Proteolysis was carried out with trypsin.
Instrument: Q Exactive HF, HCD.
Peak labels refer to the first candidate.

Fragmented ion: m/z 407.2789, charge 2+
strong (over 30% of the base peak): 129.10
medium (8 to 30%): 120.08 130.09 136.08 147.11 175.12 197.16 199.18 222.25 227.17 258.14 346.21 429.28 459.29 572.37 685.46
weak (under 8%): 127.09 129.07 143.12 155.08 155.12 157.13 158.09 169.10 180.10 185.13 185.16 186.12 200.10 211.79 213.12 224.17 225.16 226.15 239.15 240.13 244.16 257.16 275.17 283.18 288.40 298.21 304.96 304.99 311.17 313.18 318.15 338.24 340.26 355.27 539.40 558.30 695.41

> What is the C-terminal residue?
Lysine, written K.

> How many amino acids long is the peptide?
Residues: 7.

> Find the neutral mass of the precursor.
Using (m/z − 1.00728) × 2, the mass is 812.543 Da.

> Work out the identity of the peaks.
y1-H2O (129.10), y1-NH3 (130.09), y1 (147.11), b2-H2O (224.17), b2-NH3 (225.16), y2-H2O (257.16), y2-NH3 (258.14), y2 (275.17), ILA internal (298.21), LAQ internal (313.18), b3-NH3 (338.24), LIL internal (340.26), y3 (346.21), b3 (355.27), y4 (459.29), b5 (539.40), y5 (572.37), y6 (685.46)

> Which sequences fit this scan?
KLILAQK
Reliability: almost certain, 99%

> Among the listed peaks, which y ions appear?
y1, y2, y3, y4, y5 and y6.

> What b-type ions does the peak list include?
b3 and b5.

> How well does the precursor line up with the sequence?
Calculated m/z 407.2815 implies an error of -6.3 ppm.